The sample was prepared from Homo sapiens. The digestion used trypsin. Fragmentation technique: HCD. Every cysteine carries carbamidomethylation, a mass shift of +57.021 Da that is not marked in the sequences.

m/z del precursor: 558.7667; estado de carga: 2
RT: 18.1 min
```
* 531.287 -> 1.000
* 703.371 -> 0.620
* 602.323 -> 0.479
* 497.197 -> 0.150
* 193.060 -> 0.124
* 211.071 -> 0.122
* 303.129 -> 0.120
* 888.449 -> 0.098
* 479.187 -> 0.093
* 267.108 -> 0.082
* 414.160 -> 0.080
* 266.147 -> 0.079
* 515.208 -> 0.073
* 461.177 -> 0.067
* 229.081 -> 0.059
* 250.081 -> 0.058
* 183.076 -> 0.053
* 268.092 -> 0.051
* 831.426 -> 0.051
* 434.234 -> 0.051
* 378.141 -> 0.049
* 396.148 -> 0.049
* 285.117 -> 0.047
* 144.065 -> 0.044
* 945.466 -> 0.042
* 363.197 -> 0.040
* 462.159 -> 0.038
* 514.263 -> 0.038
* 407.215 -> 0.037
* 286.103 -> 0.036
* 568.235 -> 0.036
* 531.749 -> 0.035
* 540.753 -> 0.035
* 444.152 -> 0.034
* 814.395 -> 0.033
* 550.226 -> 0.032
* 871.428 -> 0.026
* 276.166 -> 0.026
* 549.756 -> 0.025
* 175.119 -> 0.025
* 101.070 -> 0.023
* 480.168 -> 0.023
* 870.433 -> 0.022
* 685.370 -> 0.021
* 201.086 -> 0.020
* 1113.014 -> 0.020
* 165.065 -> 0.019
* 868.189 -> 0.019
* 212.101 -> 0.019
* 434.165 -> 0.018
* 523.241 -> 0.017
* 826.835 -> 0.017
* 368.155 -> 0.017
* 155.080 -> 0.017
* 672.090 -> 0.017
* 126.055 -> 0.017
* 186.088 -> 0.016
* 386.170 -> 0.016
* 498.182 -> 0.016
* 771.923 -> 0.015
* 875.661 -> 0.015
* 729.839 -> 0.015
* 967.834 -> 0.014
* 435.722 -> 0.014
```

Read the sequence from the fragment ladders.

The precursor's neutral mass is 1115.519 Da, given m/z 558.7667 and charge 2+.

Beginning at water plus a proton (19.018), read the y ions from the C-terminus:
y1 175.119: +156.101 = R
y2 276.166: +101.047 = T
y3 363.197: +87.031 = S
y4 434.234: +71.037 = A
y5 531.287: +97.053 = P
y6 602.323: +71.036 = A
y7 703.371: +101.048 = T
y8 831.426: +128.055 = Q
y9 888.449: +57.023 = G
y10 945.466: +57.017 = G
From the last y ion to the intact peptide (MH+): 171.06 = a gap (could be G + N, in either order)

b series, read from the N-terminus, starting from a proton (1.007):
b2 229.081: +228.074 = a gap (could be M + P, or N + N, in either order)
b3 286.103: +57.022 = G
b4 414.160: +128.057 = Q
b5 515.208: +101.048 = T

Reading, N- to C-terminus: [171.06 Da]GGQTAPASTR (unresolved stretches are given as masses).

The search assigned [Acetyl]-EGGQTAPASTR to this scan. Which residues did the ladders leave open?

171.06: [Acetyl]-E, 171.053 by calculation
Whole peptide: calculated 1115.521 Da, measured 1115.519.

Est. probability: 99%
Labelled peaks: 101.070 Q immonium | 144.065 a1 | 175.119 y1 | 186.088 int GQ | 201.086 a2 | 211.071 b2-H2O | 229.081 b2 | 266.147 y5++ | 268.092 b3-H2O | 276.166 y2 | 286.103 b3 | 363.197 y3 | 396.148 b4-H2O | 407.215 y8-H2O++ | 414.160 b4 | 434.234 y4 | 435.722 y9-H2O++ | 497.197 b5-H2O | 498.182 b5-NH3 | 514.263 y5-NH3 | 515.208 b5 | 531.287 y5 | 549.756 parent-H2O++ | 568.235 b6-H2O | 602.323 y6 | 703.371 y7 | 814.395 y8-NH3 | 831.426 y8 | 870.433 y9-H2O | 871.428 y9-NH3 | 888.449 y9 | 945.466 y10